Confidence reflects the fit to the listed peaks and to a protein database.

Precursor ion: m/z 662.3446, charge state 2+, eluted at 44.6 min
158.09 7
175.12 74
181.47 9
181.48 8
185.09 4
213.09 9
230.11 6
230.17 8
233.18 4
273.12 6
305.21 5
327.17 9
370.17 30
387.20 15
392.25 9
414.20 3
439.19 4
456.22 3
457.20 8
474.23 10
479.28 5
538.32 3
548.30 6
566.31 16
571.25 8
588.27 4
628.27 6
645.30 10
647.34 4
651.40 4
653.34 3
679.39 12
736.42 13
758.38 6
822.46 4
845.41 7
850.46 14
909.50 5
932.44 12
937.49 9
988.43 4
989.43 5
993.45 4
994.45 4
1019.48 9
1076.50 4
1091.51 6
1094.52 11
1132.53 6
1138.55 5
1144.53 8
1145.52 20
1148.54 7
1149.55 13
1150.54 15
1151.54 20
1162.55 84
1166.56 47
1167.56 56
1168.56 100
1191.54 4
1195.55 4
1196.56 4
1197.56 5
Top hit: (tmtpro)-SSSLGNSPDR
Match confidence: 0.99
Alternative assignments: none
Modifications: a TMTpro tag on the N-terminus; Calculated mass: 1322.6751 Da; Bond coverage: 8 of 9; Protein's organism: Mus musculus; Observed mass: 1322.675 Da; Order taken from the database: P8-D9
Explained peaks: y1 (175.12); y3 (387.20); y4 (474.23); y5 (588.27); y6 (645.30); y7 (758.38); y8 (845.41); y9 (932.44); b1 (392.25); b2 (479.28); b3 (566.31); b4 (679.39); b5 (736.42); b6 (850.46); b7 (937.49); y1-NH3 (158.09); y2-NH3 (273.12); y3-NH3 (370.17); y4-H2O (456.22); y4-NH3 (457.20); y5-NH3 (571.25); y6-NH3 (628.27); b3-H2O (548.30); b9-NH3 (1132.53); a3 (538.32); a4 (651.40); a6 (822.46); a7 (909.50); precursor-H2O^2+ (653.34); tag ion (305.21)

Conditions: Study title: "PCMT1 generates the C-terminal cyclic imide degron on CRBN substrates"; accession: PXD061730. Species listed for the study: Homo sapiens and Mus musculus. Conditions of this sample: run type: fraction series; material: hippocampus; tmt channels: wild type and Crbn knockout mice (4 each); fraction: 14. The peptides come from proteins digested with trypsin. Fragmentation was carried out by HCD, with Orbitrap Eclipse as the instrument.